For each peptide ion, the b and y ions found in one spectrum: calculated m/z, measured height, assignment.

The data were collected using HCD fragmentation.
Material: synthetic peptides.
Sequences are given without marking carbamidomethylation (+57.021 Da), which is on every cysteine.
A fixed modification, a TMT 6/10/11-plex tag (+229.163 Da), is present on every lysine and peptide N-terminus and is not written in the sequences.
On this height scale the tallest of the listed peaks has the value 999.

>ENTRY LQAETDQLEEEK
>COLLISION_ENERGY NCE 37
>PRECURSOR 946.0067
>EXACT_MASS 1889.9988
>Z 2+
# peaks
343.254  999 "b1"
376.276  829 "y1"
471.313  989 "b2"
505.318  529 "y2"
542.350  410 "b3"
634.361  490 "y3"
671.393  559 "b4"
763.404  350 "y4"
772.440  180 "b5"
876.488  240 "y5"
887.467  859 "b6"
1004.546  330 "y6"
1015.526  370 "b7"
1119.573  130 "y7"
1128.610  170 "b8"
1220.621  180 "y8"
1257.652  180 "b9"
1349.663  100 "y9"
1386.695  110 "b10"
1420.700  150 "y10"
1515.738  80 "b11"
1548.759  80 "y11"

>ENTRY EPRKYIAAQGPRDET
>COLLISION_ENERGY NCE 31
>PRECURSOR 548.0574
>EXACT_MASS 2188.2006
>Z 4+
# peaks
120.066  50 "y1"
306.687  10 "b3 2+"
323.880  20 "b4 3+"
359.213  999 "b1"
378.234  20 "b5 3+"
415.929  20 "b6 3+"
439.608  50 "b7 3+"
463.287  60 "b8 3+"
505.973  140 "b9 3+"
524.980  90 "b10 3+"
611.006  889 "y14 3+"
617.289  20 "y5"
674.310  40 "y6"
802.369  20 "y7"
873.406  20 "y8"
944.443  20 "y9"

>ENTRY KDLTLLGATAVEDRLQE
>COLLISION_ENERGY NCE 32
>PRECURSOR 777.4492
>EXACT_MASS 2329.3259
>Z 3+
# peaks
148.060  40 "y1"
276.119  30 "y2"
294.218  40 "b1 2+"
351.731  589 "b2 2+"
389.203  10 "y3"
408.273  180 "b3 2+"
458.797  579 "b4 2+"
515.339  999 "b5 2+"
545.304  210 "y4"
571.881  879 "b6 2+"
587.428  20 "b1"
600.392  609 "b7 2+"
635.910  470 "b8 2+"
660.331  170 "y5"
686.434  270 "b9 2+"
702.455  40 "b2"
721.953  200 "b10 2+"
789.374  180 "y6"
815.539  30 "b3"
836.008  60 "b12 2+"
888.442  220 "y7"
893.522  70 "b13 2+"
916.587  60 "b4"
959.479  210 "y8"
971.572  20 "b14 2+"
1028.114  20 "b15 2+"
1029.671  60 "b5"
1060.527  210 "y9"
1131.564  100 "y10"
1142.755  40 "b6"
1188.585  430 "y11"
1199.776  20 "b7"
1270.813  20 "b8"
1301.670  140 "y12"
1414.754  40 "y13"
1515.801  20 "y14"
1628.885  30 "y15"

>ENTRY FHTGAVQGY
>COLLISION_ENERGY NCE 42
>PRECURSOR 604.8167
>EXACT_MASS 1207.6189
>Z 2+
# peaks
182.081  398 "y1"
239.103  102 "y2"
336.687  999 "b4 2+"
372.206  571 "b5 2+"
377.239  510 "b1"
514.298  632 "b2"
615.345  173 "b3"
672.367  734 "b4"
743.404  724 "b5"
842.472  92 "b6"

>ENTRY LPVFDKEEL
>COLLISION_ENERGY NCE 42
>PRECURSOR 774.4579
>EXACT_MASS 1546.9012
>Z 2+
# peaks
343.254  999 "b1"
440.307  70 "b2"
539.375  120 "b3"
579.868  20 "b6 2+"
603.334  10 "y8 2+"
644.389  10 "b7 2+"
686.444  40 "b4"
708.911  10 "b8 2+"
747.445  390 "y4"
801.471  130 "b5"
862.472  120 "y5"
1009.540  180 "y6"
1108.609  50 "y7"
1205.661  400 "y8"

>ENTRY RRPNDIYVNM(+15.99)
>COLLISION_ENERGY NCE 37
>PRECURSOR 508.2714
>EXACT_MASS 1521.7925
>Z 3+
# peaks
166.053  300 "y1"
271.690  20 "b2 2+"
280.096  70 "y2"
377.238  60 "b4 2+"
434.751  999 "b5 2+"
491.293  320 "b6 2+"
542.372  30 "b2"
572.825  619 "b7 2+"
622.359  170 "b8 2+"
679.381  160 "b9 2+"

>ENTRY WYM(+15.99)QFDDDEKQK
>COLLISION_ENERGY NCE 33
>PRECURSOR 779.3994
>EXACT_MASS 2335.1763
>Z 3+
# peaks
376.276  310 "y1"
416.250  490 "b1"
431.300  250 "y3 2+"
495.821  999 "y4 2+"
504.334  140 "y2"
553.335  749 "y5 2+"
579.313  270 "b2"
610.848  579 "y6 2+"
668.361  80 "y7 2+"
741.896  150 "y8 2+"
805.925  70 "y9 2+"
879.443  40 "y10 2+"
960.974  110 "y11 2+"
980.961  40 "b11 2+"
1105.662  30 "y5"
1116.502  50 "b6"
1220.689  30 "y6"
1231.529  70 "b7"
1335.716  40 "y7"

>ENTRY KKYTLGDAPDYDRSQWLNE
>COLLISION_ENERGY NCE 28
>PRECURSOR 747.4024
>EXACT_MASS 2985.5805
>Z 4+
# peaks
148.060  291 "y1"
262.103  680 "y2"
375.187  83 "y3"
441.299  42 "b5 3+"
460.306  14 "b6 3+"
498.648  458 "b7 3+"
522.327  361 "b8 3+"
554.678  55 "b9 3+"
561.267  28 "y4"
593.020  194 "b10 3+"
604.902  28 "b4 2+"
647.375  111 "b11 3+"
661.444  42 "b5 2+"
685.717  55 "b12 3+"
689.955  28 "b6 2+"
711.818  28 "y11 2+"
737.751  83 "b13 3+"
766.761  42 "b14 3+"
782.987  361 "b8 2+"
809.448  791 "b15 3+"
871.474  999 "b16 3+"
889.027  125 "b10 2+"
909.169  916 "b17 3+"
932.458  14 "y7"
947.183  319 "b18 3+"
1028.072  28 "b12 2+"
1047.485  14 "y8"
1422.628  14 "y11"

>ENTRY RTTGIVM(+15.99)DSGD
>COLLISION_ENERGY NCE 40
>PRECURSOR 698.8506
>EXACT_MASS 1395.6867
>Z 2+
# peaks
134.045  370 "y1"
191.066  518 "y2"
278.098  296 "y3"
379.740  740 "b5 2+"
386.271  185 "b1"
393.125  74 "y4"
429.274  999 "b6 2+"
502.792  185 "b7 2+"
540.161  37 "y5"
560.305  592 "b8 2+"
588.367  37 "b3"
603.821  74 "b9 2+"
645.388  296 "b4"
758.472  703 "b5"
857.541  370 "b6"